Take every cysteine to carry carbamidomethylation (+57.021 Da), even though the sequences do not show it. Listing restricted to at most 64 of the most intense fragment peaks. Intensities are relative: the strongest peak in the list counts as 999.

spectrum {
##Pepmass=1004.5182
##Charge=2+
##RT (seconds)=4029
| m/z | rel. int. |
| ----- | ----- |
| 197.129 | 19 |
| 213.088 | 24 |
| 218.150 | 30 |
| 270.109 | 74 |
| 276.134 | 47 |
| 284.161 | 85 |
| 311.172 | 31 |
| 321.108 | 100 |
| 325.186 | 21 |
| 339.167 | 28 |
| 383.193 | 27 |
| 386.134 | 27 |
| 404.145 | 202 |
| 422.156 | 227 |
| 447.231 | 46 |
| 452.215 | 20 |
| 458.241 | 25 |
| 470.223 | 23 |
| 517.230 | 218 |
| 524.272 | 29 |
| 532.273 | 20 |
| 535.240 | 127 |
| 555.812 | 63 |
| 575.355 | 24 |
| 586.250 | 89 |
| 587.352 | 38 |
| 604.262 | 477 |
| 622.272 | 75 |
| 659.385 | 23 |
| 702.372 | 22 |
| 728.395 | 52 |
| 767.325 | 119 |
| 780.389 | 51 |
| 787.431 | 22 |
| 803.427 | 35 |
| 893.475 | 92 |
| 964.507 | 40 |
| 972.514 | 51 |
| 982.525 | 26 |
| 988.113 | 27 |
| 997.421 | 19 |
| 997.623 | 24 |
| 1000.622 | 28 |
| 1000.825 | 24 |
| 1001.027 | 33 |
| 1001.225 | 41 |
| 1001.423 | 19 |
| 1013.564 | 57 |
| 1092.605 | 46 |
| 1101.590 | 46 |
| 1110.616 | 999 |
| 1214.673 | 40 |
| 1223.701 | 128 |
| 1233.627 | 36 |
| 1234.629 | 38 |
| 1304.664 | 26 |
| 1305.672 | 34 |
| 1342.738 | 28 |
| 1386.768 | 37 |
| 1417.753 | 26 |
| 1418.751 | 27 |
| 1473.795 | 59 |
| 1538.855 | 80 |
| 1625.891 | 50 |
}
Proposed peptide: (fo)-YETLSYLPPLTDQQIAK [very likely, 90%]
Chemical formula: C92H142N20O30
Monoisotopic mass: 2007.0201 Da
Error: +0.9 ppm
Share of listed intensity explained: 66%
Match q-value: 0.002
Protein: Ribulose bisphosphate carboxylase small subunit (cbbS, P54206)
Residues: 10-26
Organism: Synechocystis sp.
Order not shown by the fragments: Y1-E2, P9-L10, Q13-I15, A16-K17
Fragment matches:
m/z 1110.616: y10
m/z 604.262: b5-H2O
m/z 422.156: b3
m/z 517.230: b4-H2O
m/z 404.145: b3-H2O
m/z 1223.701: y11
m/z 535.240: b4
m/z 767.325: b6-H2O
m/z 321.108: b2
m/z 622.272: b5
m/z 555.812: y10 2+
m/z 1473.795: y13
m/z 1013.564: y9
m/z 728.395: y13-H2O 2+
m/z 1092.605: y10-H2O
m/z 587.352: y5
m/z 1386.768: y12
m/z 803.427: y7
m/z 218.150: y2
m/z 524.272: int(PPLTD)
m/z 702.372: y6

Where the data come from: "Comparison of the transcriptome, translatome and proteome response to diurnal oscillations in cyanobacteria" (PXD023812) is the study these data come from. The sample was prepared from Synechocystis sp. PCC 6803 substr. GT-I. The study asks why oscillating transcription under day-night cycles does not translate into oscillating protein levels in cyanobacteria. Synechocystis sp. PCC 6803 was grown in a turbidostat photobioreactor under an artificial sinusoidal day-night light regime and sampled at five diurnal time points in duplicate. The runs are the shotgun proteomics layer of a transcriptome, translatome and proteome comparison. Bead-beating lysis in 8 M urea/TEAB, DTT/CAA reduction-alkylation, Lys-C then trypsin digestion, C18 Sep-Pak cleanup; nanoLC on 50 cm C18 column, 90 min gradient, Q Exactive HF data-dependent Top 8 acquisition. Sample conditions: strain: PCC 6803 substrain GT-I; material: cells; medium: BG-11; setting: turbidostat photobioreactor, artificial day-night light regime, 7% CO2. The protease here was trypsin. MS2 spectra: HCD, acquired on Q Exactive HF.